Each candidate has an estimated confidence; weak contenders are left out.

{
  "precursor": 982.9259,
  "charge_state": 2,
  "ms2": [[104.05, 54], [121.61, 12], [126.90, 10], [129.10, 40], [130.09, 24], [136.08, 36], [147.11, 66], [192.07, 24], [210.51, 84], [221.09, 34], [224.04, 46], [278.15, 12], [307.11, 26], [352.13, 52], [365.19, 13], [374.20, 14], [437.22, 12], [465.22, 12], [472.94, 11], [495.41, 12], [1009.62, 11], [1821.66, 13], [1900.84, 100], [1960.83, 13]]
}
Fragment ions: 147.11 y1, 104.05 imm M, 352.13 b3, 129.10 y1-18, 136.08 imm Y, 221.09 b2, 130.09 y1-17, 465.22 b4, 437.22 a4
Leading candidate: YGMIYVDRDNEGNGSM[+15.9949]K
Match confidence: 0.70
Other contenders: YGM[+15.9949]IYVDRDNEGNGSMK, 0.20
The fragments leave the site open.
Species: Bacillus subtilis | Observed mass: 1963.837 Da

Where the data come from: The biological material was derived from Bacillus subtilis subsp. subtilis str. 168. Conditions of this sample: strain: 168. Proteins were digested with trypsin. MS used: Q Exactive.